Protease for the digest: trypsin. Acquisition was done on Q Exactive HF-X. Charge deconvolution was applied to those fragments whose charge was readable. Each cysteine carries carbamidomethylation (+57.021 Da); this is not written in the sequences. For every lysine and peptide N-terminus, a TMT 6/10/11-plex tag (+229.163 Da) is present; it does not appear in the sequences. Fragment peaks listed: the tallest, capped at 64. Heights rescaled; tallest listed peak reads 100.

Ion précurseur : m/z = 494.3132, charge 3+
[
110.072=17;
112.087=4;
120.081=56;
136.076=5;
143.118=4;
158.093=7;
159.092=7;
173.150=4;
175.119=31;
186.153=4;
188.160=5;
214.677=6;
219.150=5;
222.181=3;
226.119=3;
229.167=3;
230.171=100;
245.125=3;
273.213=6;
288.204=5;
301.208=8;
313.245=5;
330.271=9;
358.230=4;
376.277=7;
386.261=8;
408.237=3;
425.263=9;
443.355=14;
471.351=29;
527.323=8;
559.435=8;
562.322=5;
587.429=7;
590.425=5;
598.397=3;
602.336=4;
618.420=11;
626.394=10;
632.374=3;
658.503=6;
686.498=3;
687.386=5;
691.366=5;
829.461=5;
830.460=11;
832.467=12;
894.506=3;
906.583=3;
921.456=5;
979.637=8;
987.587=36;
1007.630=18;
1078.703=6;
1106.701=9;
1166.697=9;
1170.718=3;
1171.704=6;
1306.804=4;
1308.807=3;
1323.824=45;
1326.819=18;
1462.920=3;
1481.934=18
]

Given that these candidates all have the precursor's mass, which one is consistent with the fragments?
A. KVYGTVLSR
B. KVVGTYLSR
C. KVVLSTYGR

Option A.

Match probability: 99%
Ion assignments:
* 112.087 = imm(R-NH3)
* 136.076 = imm(Y)
* 158.093 = y1-NH3
* 175.119 = y1
* 230.171 = cleaved tag
* 245.125 = y2-NH3
* 559.435 = a1
* 587.429 = b1
* 632.374 = y6
* 658.503 = a2
* 686.498 = b2
* 894.506 = y8
* 906.583 = b4
* 979.637 = a5
* 1007.630 = b5
* 1078.703 = a6
* 1106.701 = b6